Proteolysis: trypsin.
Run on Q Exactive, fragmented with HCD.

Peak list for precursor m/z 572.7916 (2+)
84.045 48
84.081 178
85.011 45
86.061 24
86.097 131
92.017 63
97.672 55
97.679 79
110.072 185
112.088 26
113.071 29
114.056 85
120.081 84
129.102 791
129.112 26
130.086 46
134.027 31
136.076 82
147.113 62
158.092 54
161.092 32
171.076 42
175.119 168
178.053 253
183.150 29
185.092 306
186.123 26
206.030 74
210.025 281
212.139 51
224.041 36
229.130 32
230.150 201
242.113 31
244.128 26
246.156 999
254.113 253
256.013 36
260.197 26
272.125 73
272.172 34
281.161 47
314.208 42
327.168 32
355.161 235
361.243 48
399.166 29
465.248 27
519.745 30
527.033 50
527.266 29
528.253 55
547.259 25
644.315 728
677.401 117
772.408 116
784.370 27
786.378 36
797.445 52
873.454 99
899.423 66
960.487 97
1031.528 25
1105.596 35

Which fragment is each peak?
175.12 y1 | 246.16 y2 | 547.26 y4 | 644.32 y5 | 772.41 y6 | 873.45 y7 | 960.49 y8 | 1031.53 y9 | 114.06 b1 | 185.09 b2 | 272.13 b3 | 899.42 b8 | 158.09 y1-NH3 | 229.13 y2-NH3 | 254.11 b3-H2O | 355.16 b4-H2O | 86.06 a1 | 244.13 a3 | 212.14 internal-TK-H2O | 230.15 internal-TK | 399.17 internal-PWD | 84.08 K-NH3 immonium | 112.09 R-NH3 immonium | 129.11 R immonium

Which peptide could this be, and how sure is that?
[Acetyl]-AASTKPWDAR
Posterior probability: 0.99

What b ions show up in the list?
b1, b2, b3 and b8.

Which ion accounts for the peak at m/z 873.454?
The ion y7 gives the peak at m/z 873.454; it corresponds to the last 7 residues (TKPWDAR), charge 1+.